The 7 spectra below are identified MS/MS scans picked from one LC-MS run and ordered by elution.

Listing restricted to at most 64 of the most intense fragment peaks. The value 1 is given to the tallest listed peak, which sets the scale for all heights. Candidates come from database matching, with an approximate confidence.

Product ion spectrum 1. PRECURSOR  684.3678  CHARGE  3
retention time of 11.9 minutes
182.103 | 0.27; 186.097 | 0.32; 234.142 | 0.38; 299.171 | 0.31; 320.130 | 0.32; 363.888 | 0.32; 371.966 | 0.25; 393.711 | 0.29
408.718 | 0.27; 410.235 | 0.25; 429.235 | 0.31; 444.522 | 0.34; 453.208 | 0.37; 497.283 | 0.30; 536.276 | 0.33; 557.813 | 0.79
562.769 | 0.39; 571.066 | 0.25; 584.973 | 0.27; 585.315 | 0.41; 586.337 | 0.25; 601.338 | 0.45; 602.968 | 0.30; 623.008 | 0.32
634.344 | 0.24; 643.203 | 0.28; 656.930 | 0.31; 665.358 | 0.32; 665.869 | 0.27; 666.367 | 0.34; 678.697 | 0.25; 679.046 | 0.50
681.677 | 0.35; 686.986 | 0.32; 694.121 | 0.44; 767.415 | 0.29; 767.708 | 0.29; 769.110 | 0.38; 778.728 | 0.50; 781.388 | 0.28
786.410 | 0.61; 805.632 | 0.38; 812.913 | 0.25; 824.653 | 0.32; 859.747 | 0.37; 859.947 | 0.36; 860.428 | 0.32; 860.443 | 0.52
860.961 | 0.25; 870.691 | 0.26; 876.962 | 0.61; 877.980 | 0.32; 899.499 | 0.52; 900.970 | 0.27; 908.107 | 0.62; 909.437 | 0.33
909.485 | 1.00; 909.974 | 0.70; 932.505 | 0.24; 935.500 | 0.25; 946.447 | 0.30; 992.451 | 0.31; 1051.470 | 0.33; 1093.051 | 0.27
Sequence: GQLKSSGQLKSGGSAFGQVKS, confident, 99%
Peak annotations:
182.103 | 0.27 (?); 186.097 | 0.32 (?); 234.142 | 0.38 (y2); 299.171 | 0.31 (b3); 320.130 | 0.32 (?); 363.888 | 0.32 (?); 371.966 | 0.25 (?); 393.711 | 0.29 (b8 2+)
408.718 | 0.27 (?); 410.235 | 0.25 (b4-NH3); 429.235 | 0.31 (?); 444.522 | 0.34 (?); 453.208 | 0.37 (?); 497.283 | 0.30 (?); 536.276 | 0.33 (?); 557.813 | 0.79 (b11 2+)
562.769 | 0.39 (?); 571.066 | 0.25 (?); 584.973 | 0.27 (?); 585.315 | 0.41 (?); 586.337 | 0.25 (b12 2+); 601.338 | 0.45 (b6); 602.968 | 0.30 (?); 623.008 | 0.32 (?)
634.344 | 0.24 (?); 643.203 | 0.28 (?); 656.930 | 0.31 (?); 665.358 | 0.32 (y6); 665.869 | 0.27 (?); 666.367 | 0.34 (?); 678.697 | 0.25 (precursor-NH3 3+); 679.046 | 0.50 (?)
681.677 | 0.35 (?); 686.986 | 0.32 (?); 694.121 | 0.44 (?); 767.415 | 0.29 (b16 2+); 767.708 | 0.29 (?); 769.110 | 0.38 (?); 778.728 | 0.50 (?); 781.388 | 0.28 (?)
786.410 | 0.61 (b8); 805.632 | 0.38 (?); 812.913 | 0.25 (y17 2+); 824.653 | 0.32 (?); 859.747 | 0.37 (?); 859.947 | 0.36 (b18 2+); 860.428 | 0.32 (?); 860.443 | 0.52 (b18 2+ iso1)
860.961 | 0.25 (?); 870.691 | 0.26 (?); 876.962 | 0.61 (y18 2+); 877.980 | 0.32 (?); 899.499 | 0.52 (b9); 900.970 | 0.27 (b19-NH3 2+); 908.107 | 0.62 (?); 909.437 | 0.33 (?)
909.485 | 1.00 (b19 2+); 909.974 | 0.70 (?); 932.505 | 0.24 (?); 935.500 | 0.25 (?); 946.447 | 0.30 (?); 992.451 | 0.31 (?); 1051.470 | 0.33 (?); 1093.051 | 0.27 (?)

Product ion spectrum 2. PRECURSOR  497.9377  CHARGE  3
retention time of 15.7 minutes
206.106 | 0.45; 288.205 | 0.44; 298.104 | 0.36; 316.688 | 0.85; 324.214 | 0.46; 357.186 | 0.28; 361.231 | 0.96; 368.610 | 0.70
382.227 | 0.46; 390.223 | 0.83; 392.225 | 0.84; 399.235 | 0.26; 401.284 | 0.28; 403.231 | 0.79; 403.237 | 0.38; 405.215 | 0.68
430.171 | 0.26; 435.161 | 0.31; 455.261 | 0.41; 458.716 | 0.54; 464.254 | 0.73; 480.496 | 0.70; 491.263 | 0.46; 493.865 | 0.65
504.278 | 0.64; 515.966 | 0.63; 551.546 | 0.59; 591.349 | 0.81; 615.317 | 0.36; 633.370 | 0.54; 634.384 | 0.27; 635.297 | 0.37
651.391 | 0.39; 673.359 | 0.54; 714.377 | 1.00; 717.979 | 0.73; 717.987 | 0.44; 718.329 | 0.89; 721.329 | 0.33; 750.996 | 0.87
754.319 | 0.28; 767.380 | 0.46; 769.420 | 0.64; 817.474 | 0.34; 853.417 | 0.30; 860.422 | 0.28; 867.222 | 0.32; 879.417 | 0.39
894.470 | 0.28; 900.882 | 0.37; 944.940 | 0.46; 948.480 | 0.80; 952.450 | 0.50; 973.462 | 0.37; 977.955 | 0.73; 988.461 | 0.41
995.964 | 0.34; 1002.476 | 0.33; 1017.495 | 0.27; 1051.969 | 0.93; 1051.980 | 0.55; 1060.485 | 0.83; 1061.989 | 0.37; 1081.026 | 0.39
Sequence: REIAQDFKTDLR, fairly confident, 90%
Peak annotations:
206.106 | 0.45 (?); 288.205 | 0.44 (y2); 298.104 | 0.36 (?); 316.688 | 0.85 (y5 2+); 324.214 | 0.46 (?); 357.186 | 0.28 (b6 2+); 361.231 | 0.96 (?); 368.610 | 0.70 (?)
382.227 | 0.46 (?); 390.223 | 0.83 (y6 2+); 392.225 | 0.84 (?); 399.235 | 0.26 (b3); 401.284 | 0.28 (?); 403.231 | 0.79 (y3); 403.237 | 0.38 (?); 405.215 | 0.68 (?)
430.171 | 0.26 (?); 435.161 | 0.31 (?); 455.261 | 0.41 (?); 458.716 | 0.54 (?); 464.254 | 0.73 (?); 480.496 | 0.70 (?); 491.263 | 0.46 (?); 493.865 | 0.65 (?)
504.278 | 0.64 (y4); 515.966 | 0.63 (?); 551.546 | 0.59 (?); 591.349 | 0.81 (?); 615.317 | 0.36 (?); 633.370 | 0.54 (?); 634.384 | 0.27 (?); 635.297 | 0.37 (?)
651.391 | 0.39 (?); 673.359 | 0.54 (?); 714.377 | 1.00 (?); 717.979 | 0.73 (?); 717.987 | 0.44 (?); 718.329 | 0.89 (?); 721.329 | 0.33 (?); 750.996 | 0.87 (?)
754.319 | 0.28 (?); 767.380 | 0.46 (?); 769.420 | 0.64 (?); 817.474 | 0.34 (?); 853.417 | 0.30 (?); 860.422 | 0.28 (b7); 867.222 | 0.32 (?); 879.417 | 0.39 (?)
894.470 | 0.28 (y7); 900.882 | 0.37 (?); 944.940 | 0.46 (?); 948.480 | 0.80 (?); 952.450 | 0.50 (?); 973.462 | 0.37 (?); 977.955 | 0.73 (?); 988.461 | 0.41 (?)
995.964 | 0.34 (?); 1002.476 | 0.33 (?); 1017.495 | 0.27 (?); 1051.969 | 0.93 (?); 1051.980 | 0.55 (?); 1060.485 | 0.83 (?); 1061.989 | 0.37 (?); 1081.026 | 0.39 (?)

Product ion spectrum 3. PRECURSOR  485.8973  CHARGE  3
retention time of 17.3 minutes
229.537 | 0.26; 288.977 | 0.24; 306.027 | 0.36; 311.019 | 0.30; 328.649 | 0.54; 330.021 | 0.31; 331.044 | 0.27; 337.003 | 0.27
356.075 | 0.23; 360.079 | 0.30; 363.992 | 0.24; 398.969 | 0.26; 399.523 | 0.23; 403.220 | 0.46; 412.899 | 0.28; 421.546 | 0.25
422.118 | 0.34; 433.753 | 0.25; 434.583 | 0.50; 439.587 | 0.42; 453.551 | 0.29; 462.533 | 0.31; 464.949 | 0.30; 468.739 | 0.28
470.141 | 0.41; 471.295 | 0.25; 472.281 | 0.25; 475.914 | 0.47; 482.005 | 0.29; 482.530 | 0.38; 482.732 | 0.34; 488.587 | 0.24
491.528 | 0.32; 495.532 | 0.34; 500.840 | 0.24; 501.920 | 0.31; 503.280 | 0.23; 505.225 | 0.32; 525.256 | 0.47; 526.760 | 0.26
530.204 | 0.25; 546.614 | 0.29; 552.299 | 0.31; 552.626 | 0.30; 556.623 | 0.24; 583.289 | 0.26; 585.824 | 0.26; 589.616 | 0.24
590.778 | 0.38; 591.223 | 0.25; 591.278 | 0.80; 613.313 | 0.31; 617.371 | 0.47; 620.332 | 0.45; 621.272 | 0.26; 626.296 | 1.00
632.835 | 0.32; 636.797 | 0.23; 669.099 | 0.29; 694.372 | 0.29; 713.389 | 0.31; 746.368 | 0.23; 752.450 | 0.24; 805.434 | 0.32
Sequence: GFAMDEGMSQVRK, fairly confident, 90%
Peak annotations:
229.537 | 0.26 (?); 288.977 | 0.24 (?); 306.027 | 0.36 (?); 311.019 | 0.30 (?); 328.649 | 0.54 (?); 330.021 | 0.31 (?); 331.044 | 0.27 (?); 337.003 | 0.27 (?)
356.075 | 0.23 (?); 360.079 | 0.30 (?); 363.992 | 0.24 (?); 398.969 | 0.26 (?); 399.523 | 0.23 (?); 403.220 | 0.46 (y7 2+); 412.899 | 0.28 (?); 421.546 | 0.25 (?)
422.118 | 0.34 (?); 433.753 | 0.25 (?); 434.583 | 0.50 (?); 439.587 | 0.42 (?); 453.551 | 0.29 (?); 462.533 | 0.31 (?); 464.949 | 0.30 (?); 468.739 | 0.28 (?)
470.141 | 0.41 (?); 471.295 | 0.25 (?); 472.281 | 0.25 (?); 475.914 | 0.47 (?); 482.005 | 0.29 (?); 482.530 | 0.38 (?); 482.732 | 0.34 (?); 488.587 | 0.24 (?)
491.528 | 0.32 (?); 495.532 | 0.34 (?); 500.840 | 0.24 (?); 501.920 | 0.31 (?); 503.280 | 0.23 (?); 505.225 | 0.32 (?); 525.256 | 0.47 (y9 2+); 526.760 | 0.26 (?)
530.204 | 0.25 (?); 546.614 | 0.29 (?); 552.299 | 0.31 (?); 552.626 | 0.30 (?); 556.623 | 0.24 (?); 583.289 | 0.26 (?); 585.824 | 0.26 (?); 589.616 | 0.24 (?)
590.778 | 0.38 (y10 2+); 591.223 | 0.25 (?); 591.278 | 0.80 (?); 613.313 | 0.31 (?); 617.371 | 0.47 (y5); 620.332 | 0.45 (?); 621.272 | 0.26 (?); 626.296 | 1.00 (y11 2+)
632.835 | 0.32 (?); 636.797 | 0.23 (?); 669.099 | 0.29 (?); 694.372 | 0.29 (?); 713.389 | 0.31 (?); 746.368 | 0.23 (?); 752.450 | 0.24 (?); 805.434 | 0.32 (y7)

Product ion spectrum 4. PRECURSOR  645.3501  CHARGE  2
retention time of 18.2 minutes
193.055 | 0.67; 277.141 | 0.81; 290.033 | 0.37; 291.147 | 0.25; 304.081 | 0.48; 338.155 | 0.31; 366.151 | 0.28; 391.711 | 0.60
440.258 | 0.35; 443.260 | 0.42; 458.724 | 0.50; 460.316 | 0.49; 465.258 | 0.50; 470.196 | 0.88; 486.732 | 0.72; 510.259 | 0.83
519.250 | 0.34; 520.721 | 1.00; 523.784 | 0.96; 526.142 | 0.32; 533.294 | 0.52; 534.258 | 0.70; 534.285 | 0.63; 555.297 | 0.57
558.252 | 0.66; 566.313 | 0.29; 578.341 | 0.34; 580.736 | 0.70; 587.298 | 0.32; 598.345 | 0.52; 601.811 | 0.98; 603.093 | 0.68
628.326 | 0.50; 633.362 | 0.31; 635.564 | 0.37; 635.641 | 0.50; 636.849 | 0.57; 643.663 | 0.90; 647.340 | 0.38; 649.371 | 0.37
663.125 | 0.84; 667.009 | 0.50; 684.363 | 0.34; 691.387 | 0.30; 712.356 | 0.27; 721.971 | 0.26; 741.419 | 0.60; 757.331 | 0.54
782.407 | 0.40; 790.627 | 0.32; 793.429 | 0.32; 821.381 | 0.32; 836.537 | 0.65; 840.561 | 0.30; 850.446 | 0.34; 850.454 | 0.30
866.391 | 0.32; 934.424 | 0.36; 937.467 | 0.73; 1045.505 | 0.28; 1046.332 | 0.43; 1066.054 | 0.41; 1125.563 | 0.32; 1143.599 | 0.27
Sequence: [Gln->pyro-Glu]-QLKSGGSAFGQVK, fairly confident, 90%
Peak annotations:
193.055 | 0.67 (?); 277.141 | 0.81 (?); 290.033 | 0.37 (?); 291.147 | 0.25 (?); 304.081 | 0.48 (?); 338.155 | 0.31 (?); 366.151 | 0.28 (?); 391.711 | 0.60 (?)
440.258 | 0.35 (b4); 443.260 | 0.42 (?); 458.724 | 0.50 (b10 2+); 460.316 | 0.49 (?); 465.258 | 0.50 (?); 470.196 | 0.88 (?); 486.732 | 0.72 (?); 510.259 | 0.83 (?)
519.250 | 0.34 (?); 520.721 | 1.00 (?); 523.784 | 0.96 (?); 526.142 | 0.32 (?); 533.294 | 0.52 (y11 2+); 534.258 | 0.70 (?); 534.285 | 0.63 (?); 555.297 | 0.57 (?)
558.252 | 0.66 (?); 566.313 | 0.29 (?); 578.341 | 0.34 (y5); 580.736 | 0.70 (?); 587.298 | 0.32 (?); 598.345 | 0.52 (?); 601.811 | 0.98 (?); 603.093 | 0.68 (?)
628.326 | 0.50 (?); 633.362 | 0.31 (?); 635.564 | 0.37 (?); 635.641 | 0.50 (?); 636.849 | 0.57 (precursor-NH3 2+); 643.663 | 0.90 (?); 647.340 | 0.38 (?); 649.371 | 0.37 (y6)
663.125 | 0.84 (?); 667.009 | 0.50 (?); 684.363 | 0.34 (?); 691.387 | 0.30 (?); 712.356 | 0.27 (b8); 721.971 | 0.26 (?); 741.419 | 0.60 (?); 757.331 | 0.54 (?)
782.407 | 0.40 (?); 790.627 | 0.32 (?); 793.429 | 0.32 (y8); 821.381 | 0.32 (?); 836.537 | 0.65 (?); 840.561 | 0.30 (?); 850.446 | 0.34 (y9); 850.454 | 0.30 (?)
866.391 | 0.32 (?); 934.424 | 0.36 (?); 937.467 | 0.73 (y10); 1045.505 | 0.28 (?); 1046.332 | 0.43 (?); 1066.054 | 0.41 (?); 1125.563 | 0.32 (b12-H2O); 1143.599 | 0.27 (b12)

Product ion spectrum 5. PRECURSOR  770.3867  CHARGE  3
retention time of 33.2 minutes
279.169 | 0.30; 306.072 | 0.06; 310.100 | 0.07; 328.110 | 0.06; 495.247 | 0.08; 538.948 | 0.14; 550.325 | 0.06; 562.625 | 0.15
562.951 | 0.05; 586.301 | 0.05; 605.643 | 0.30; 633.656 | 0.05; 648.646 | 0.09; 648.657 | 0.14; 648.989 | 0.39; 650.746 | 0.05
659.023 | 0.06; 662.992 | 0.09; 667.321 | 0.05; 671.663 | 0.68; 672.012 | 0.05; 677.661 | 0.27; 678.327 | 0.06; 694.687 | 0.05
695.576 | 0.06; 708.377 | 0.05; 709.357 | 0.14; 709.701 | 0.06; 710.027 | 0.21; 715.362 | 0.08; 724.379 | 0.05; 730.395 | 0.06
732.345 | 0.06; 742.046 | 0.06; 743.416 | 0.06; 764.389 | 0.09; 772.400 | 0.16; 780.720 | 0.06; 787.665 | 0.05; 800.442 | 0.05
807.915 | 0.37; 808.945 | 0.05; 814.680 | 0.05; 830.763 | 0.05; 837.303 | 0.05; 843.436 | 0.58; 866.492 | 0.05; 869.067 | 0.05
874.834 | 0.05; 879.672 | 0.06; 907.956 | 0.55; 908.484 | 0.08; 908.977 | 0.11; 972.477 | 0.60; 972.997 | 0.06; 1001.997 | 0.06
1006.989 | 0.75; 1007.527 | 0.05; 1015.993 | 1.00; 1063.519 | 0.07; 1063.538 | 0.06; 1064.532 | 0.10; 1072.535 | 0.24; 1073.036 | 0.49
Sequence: [Gln->pyro-Glu]-QKGRLSFGIKGGSDEAAEESLF, fairly confident, 90%
Peak annotations:
279.169 | 0.30 (y2); 306.072 | 0.06 (?); 310.100 | 0.07 (?); 328.110 | 0.06 (?); 495.247 | 0.08 (y4); 538.948 | 0.14 (?); 550.325 | 0.06 (?); 562.625 | 0.15 (?)
562.951 | 0.05 (?); 586.301 | 0.05 (?); 605.643 | 0.30 (?); 633.656 | 0.05 (?); 648.646 | 0.09 (?); 648.657 | 0.14 (?); 648.989 | 0.39 (?); 650.746 | 0.05 (?)
659.023 | 0.06 (?); 662.992 | 0.09 (?); 667.321 | 0.05 (?); 671.663 | 0.68 (?); 672.012 | 0.05 (?); 677.661 | 0.27 (?); 678.327 | 0.06 (?); 694.687 | 0.05 (?)
695.576 | 0.06 (?); 708.377 | 0.05 (?); 709.357 | 0.14 (?); 709.701 | 0.06 (?); 710.027 | 0.21 (?); 715.362 | 0.08 (?); 724.379 | 0.05 (?); 730.395 | 0.06 (?)
732.345 | 0.06 (?); 742.046 | 0.06 (?); 743.416 | 0.06 (?); 764.389 | 0.09 (precursor-H2O 3+); 772.400 | 0.16 (b15 2+); 780.720 | 0.06 (?); 787.665 | 0.05 (?); 800.442 | 0.05 (b7)
807.915 | 0.37 (b16 2+); 808.945 | 0.05 (?); 814.680 | 0.05 (?); 830.763 | 0.05 (?); 837.303 | 0.05 (?); 843.436 | 0.58 (b17 2+); 866.492 | 0.05 (?); 869.067 | 0.05 (?)
874.834 | 0.05 (?); 879.672 | 0.06 (?); 907.956 | 0.55 (b18 2+); 908.484 | 0.08 (?); 908.977 | 0.11 (?); 972.477 | 0.60 (b19 2+); 972.997 | 0.06 (?); 1001.997 | 0.06 (?)
1006.989 | 0.75 (?); 1007.527 | 0.05 (?); 1015.993 | 1.00 (b20 2+); 1063.519 | 0.07 (?); 1063.538 | 0.06 (b21-H2O 2+); 1064.532 | 0.10 (?); 1072.535 | 0.24 (b21 2+); 1073.036 | 0.49 (b21 2+ iso1)

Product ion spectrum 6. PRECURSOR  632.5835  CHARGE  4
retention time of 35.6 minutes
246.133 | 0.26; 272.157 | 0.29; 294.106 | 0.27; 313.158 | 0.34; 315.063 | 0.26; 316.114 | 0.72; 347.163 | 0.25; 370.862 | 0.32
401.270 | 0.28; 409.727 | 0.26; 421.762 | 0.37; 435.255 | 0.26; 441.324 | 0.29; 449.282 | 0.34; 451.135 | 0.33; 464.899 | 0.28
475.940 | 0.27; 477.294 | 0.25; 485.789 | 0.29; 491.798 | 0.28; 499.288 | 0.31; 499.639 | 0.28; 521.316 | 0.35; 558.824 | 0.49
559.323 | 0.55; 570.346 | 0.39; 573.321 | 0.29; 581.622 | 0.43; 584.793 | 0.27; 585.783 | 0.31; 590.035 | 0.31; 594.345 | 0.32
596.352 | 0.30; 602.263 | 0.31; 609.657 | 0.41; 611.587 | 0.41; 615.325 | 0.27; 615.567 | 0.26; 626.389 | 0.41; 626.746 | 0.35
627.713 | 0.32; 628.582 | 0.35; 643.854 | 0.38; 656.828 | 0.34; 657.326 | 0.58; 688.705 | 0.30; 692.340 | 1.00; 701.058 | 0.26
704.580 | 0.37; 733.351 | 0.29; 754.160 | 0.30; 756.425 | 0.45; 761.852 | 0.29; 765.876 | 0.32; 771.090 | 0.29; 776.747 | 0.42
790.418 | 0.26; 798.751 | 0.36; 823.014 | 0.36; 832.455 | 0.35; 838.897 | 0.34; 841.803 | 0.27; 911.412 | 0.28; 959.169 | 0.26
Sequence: AEDIKKAIGAFAAADSFDHKKFF, fairly confident, 90%
Peak annotations:
246.133 | 0.26 (?); 272.157 | 0.29 (?); 294.106 | 0.27 (?); 313.158 | 0.34 (y2); 315.063 | 0.26 (?); 316.114 | 0.72 (b3); 347.163 | 0.25 (?); 370.862 | 0.32 (?)
401.270 | 0.28 (?); 409.727 | 0.26 (?); 421.762 | 0.37 (?); 435.255 | 0.26 (b8 2+); 441.324 | 0.29 (?); 449.282 | 0.34 (?); 451.135 | 0.33 (?); 464.899 | 0.28 (?)
475.940 | 0.27 (?); 477.294 | 0.25 (?); 485.789 | 0.29 (?); 491.798 | 0.28 (?); 499.288 | 0.31 (b10 2+); 499.639 | 0.28 (?); 521.316 | 0.35 (?); 558.824 | 0.49 (?)
559.323 | 0.55 (?); 570.346 | 0.39 (?); 573.321 | 0.29 (?); 581.622 | 0.43 (?); 584.793 | 0.27 (?); 585.783 | 0.31 (y9 2+); 590.035 | 0.31 (?); 594.345 | 0.32 (?)
596.352 | 0.30 (?); 602.263 | 0.31 (?); 609.657 | 0.41 (?); 611.587 | 0.41 (?); 615.325 | 0.27 (?); 615.567 | 0.26 (?); 626.389 | 0.41 (?); 626.746 | 0.35 (?)
627.713 | 0.32 (?); 628.582 | 0.35 (?); 643.854 | 0.38 (b13 2+); 656.828 | 0.34 (y11 2+); 657.326 | 0.58 (?); 688.705 | 0.30 (?); 692.340 | 1.00 (y12 2+); 701.058 | 0.26 (?)
704.580 | 0.37 (?); 733.351 | 0.29 (?); 754.160 | 0.30 (?); 756.425 | 0.45 (b7); 761.852 | 0.29 (?); 765.876 | 0.32 (y13 2+); 771.090 | 0.29 (?); 776.747 | 0.42 (?)
790.418 | 0.26 (?); 798.751 | 0.36 (?); 823.014 | 0.36 (?); 832.455 | 0.35 (?); 838.897 | 0.34 (?); 841.803 | 0.27 (?); 911.412 | 0.28 (?); 959.169 | 0.26 (?)

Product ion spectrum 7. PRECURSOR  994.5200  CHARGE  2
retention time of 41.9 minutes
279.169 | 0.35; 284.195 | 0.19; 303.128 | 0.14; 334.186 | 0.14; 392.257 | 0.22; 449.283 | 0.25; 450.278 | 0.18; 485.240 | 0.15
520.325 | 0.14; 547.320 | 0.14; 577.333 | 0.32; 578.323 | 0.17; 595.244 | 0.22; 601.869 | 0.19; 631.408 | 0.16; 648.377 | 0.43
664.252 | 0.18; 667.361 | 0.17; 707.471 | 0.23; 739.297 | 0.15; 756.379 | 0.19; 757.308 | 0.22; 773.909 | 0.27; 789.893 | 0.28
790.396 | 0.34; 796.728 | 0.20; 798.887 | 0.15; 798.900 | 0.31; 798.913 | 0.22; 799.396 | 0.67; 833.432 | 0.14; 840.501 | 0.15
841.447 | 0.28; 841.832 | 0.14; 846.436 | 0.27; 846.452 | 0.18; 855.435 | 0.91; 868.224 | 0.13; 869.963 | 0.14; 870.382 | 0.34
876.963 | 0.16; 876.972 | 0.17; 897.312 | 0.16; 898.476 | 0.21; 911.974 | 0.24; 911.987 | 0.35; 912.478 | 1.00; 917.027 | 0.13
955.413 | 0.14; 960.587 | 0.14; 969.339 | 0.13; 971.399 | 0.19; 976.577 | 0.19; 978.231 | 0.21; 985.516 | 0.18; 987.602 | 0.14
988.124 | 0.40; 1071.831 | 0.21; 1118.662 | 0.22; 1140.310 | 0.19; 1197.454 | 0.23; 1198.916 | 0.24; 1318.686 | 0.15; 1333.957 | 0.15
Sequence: YSTSSSSGLTAGKIAGAGLLF, fairly confident, 90%
Peak annotations:
279.169 | 0.35 (y2); 284.195 | 0.19 (?); 303.128 | 0.14 (?); 334.186 | 0.14 (?); 392.257 | 0.22 (y3); 449.283 | 0.25 (y4); 450.278 | 0.18 (?); 485.240 | 0.15 (?)
520.325 | 0.14 (?); 547.320 | 0.14 (?); 577.333 | 0.32 (y6); 578.323 | 0.17 (?); 595.244 | 0.22 (b6-H2O); 601.869 | 0.19 (?); 631.408 | 0.16 (?); 648.377 | 0.43 (y7)
664.252 | 0.18 (?); 667.361 | 0.17 (?); 707.471 | 0.23 (?); 739.297 | 0.15 (b8-H2O); 756.379 | 0.19 (?); 757.308 | 0.22 (b8); 773.909 | 0.27 (?); 789.893 | 0.28 (b18-H2O 2+)
790.396 | 0.34 (b18-NH3 2+); 796.728 | 0.20 (?); 798.887 | 0.15 (?); 798.900 | 0.31 (b18 2+); 798.913 | 0.22 (?); 799.396 | 0.67 (?); 833.432 | 0.14 (?); 840.501 | 0.15 (?)
841.447 | 0.28 (?); 841.832 | 0.14 (?); 846.436 | 0.27 (b19-H2O 2+); 846.452 | 0.18 (?); 855.435 | 0.91 (b19 2+); 868.224 | 0.13 (?); 869.963 | 0.14 (?); 870.382 | 0.34 (b9)
876.963 | 0.16 (?); 876.972 | 0.17 (?); 897.312 | 0.16 (?); 898.476 | 0.21 (?); 911.974 | 0.24 (?); 911.987 | 0.35 (b20 2+); 912.478 | 1.00 (?); 917.027 | 0.13 (?)
955.413 | 0.14 (?); 960.587 | 0.14 (?); 969.339 | 0.13 (?); 971.399 | 0.19 (?); 976.577 | 0.19 (?); 978.231 | 0.21 (?); 985.516 | 0.18 (precursor-H2O 2+); 987.602 | 0.14 (?)
988.124 | 0.40 (?); 1071.831 | 0.21 (?); 1118.662 | 0.22 (y12); 1140.310 | 0.19 (?); 1197.454 | 0.23 (?); 1198.916 | 0.24 (?); 1318.686 | 0.15 (?); 1333.957 | 0.15 (?)

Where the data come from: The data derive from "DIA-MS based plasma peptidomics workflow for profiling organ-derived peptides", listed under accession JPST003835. Source organism: Mus musculus. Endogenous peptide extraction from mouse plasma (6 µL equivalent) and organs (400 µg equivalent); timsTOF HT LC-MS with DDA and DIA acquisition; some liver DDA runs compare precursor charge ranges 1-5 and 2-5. Experimental condition: material: muscle; extract: endogenous peptide extract. Prep note: protease digestion skipped. Analysis was carried out on timsTOF HT.